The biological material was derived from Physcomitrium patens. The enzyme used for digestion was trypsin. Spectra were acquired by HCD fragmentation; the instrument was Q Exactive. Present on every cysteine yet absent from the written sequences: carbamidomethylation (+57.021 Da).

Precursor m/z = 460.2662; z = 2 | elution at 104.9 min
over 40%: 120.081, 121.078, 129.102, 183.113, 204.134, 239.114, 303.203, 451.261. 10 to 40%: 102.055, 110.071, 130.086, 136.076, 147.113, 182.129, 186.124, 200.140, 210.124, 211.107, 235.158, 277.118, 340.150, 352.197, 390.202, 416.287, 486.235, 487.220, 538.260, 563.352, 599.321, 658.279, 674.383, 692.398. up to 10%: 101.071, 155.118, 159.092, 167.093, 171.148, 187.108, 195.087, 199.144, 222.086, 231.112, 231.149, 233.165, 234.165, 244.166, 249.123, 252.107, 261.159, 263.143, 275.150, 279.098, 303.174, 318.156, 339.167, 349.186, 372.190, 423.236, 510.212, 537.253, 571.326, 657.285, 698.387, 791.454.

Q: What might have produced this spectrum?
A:
1. QVEFLVGK 99%

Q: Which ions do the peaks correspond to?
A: a1 101.07; Imm-E 102.06; Imm-F 120.08; y1-H2O 129.10; y1-NH3 130.09; y1 147.11; y2-H2O 186.12; y2-NH3 187.11; a2 200.14; y2 204.13; b2-H2O 210.12; b2-NH3 211.11; internal FL-CO 233.17; internal EF-CO 249.12; internal FL 261.16; internal EF 277.12; y3 303.20; b3-H2O 339.17; b3-NH3 340.15; internal EFL-H2O 372.19; internal EFL 390.20; y4 416.29; precursor-H2O(2+) 451.26; b4-H2O 486.24; b4-NH3 487.22; y5 563.35; b5-H2O 599.32; y6-H2O 674.38; y6 692.40; b6-H2O 698.39

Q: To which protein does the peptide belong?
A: Alpha-mannosidase (LOC112277393, A0A2K1IEX5), residues 391 to 398 (not unique: other genes encoding it, 1).